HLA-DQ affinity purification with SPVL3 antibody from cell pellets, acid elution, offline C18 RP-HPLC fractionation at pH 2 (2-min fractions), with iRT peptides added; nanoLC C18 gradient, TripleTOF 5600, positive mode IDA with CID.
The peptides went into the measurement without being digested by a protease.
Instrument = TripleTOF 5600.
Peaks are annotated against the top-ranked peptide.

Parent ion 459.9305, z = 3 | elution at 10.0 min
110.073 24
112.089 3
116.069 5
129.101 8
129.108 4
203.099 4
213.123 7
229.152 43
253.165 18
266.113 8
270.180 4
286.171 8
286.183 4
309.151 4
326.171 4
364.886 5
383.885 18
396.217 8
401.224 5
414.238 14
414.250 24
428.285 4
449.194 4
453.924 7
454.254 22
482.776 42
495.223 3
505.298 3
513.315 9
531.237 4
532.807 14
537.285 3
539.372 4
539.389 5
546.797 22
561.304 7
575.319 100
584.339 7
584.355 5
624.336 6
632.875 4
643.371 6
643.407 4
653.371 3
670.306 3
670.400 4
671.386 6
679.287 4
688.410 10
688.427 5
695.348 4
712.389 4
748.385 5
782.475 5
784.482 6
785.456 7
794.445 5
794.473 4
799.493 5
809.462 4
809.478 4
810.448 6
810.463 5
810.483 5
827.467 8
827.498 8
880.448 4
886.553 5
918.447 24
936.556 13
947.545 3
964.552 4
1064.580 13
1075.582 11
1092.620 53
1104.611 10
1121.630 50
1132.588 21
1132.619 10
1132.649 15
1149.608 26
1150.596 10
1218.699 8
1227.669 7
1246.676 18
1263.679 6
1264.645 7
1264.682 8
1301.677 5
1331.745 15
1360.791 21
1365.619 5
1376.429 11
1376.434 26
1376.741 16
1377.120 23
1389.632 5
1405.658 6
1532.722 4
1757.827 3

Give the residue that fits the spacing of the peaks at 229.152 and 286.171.
The spacing comes out at 57.019. That corresponds to glycine (G), residue mass 57.021.

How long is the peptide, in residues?
Peptide length = 13 residues.

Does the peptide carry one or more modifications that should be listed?
Negative.

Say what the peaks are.
229.152 = y2, 286.171 = y3, 414.238 = y4, 794.445 = y7, 1264.682 = y12, 513.315 = b5, 584.355 = b6, 671.386 = b7, 827.498 = b8, 414.250 = b8(2+), 964.552 = b9, 482.776 = b9(2+), 1092.620 = b10, 546.797 = b10(2+), 1149.608 = b11, 575.319 = b11(2+), 1246.676 = b12, 624.336 = y12-17(2+), 253.165 = b2-17, 653.371 = b7-18, 809.478 = b8-18, 810.463 = b8-17, 947.545 = b9-17, 1075.582 = b10-17, 1132.588 = b11-17, 799.493 = a8, 936.556 = a9, 1121.630 = a11, 1218.699 = a12, 453.924 = parent-18(3+), 454.254 = parent-17(3+), 110.073 = imm. H, 112.089 = imm. R-17, 1150.596 = b11+i

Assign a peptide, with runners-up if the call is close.
1. LRSVGASRHQGPL (confidence 0.99)